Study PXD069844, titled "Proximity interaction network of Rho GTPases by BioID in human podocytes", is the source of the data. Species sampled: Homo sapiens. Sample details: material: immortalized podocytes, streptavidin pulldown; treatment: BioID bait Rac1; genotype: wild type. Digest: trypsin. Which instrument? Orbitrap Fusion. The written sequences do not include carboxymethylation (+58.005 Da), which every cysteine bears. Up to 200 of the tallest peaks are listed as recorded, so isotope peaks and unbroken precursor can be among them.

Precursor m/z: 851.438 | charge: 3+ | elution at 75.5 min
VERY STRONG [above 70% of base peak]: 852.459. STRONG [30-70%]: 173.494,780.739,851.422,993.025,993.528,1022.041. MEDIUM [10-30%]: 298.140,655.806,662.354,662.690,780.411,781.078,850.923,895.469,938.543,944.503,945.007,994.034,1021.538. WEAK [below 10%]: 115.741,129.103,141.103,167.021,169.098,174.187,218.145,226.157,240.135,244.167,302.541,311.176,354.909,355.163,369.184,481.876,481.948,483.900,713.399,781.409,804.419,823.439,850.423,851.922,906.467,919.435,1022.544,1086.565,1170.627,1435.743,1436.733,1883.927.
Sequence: AAAPAEGPPGGIQPEAAEPKPTAEAPK (prob. 90%)
Mods: none
Bond coverage: 9 of 26
Protein match: Ankyrin repeat domain-containing protein 11 (ANKRD11, Q6UB99)
Protein positions: 2299-2325
Measured neutral mass: 2551.292 Da
Stretches of unproven order: A5-E6, P9-Q13, P14-E18, P19-K20, P21-A25, P26-K27
Fragment annotation:
* 244.167 = y(2)
* 713.399 = y(7)
* 938.543 = y(9)
* 1435.743 = y(14)
* 944.503 = y(19)++
* 993.025 = y(20)++
* 1021.538 = y(21)++
* 780.411 = y(24)+++
* 311.176 = b(4)
* 129.103 = y(1)-H2O
* 226.157 = y(2)-H2O
* 240.135 = int(AAP)
* 298.140 = int(PAE)
* 355.163 = int(QPE)
* 945.007 = y(19)++ isotope
* 993.528 = y(20)++ isotope
* 994.034 = y(20)++ 2nd isotope
* 1022.041 = y(21)++ isotope
* 1022.544 = y(21)++ 2nd isotope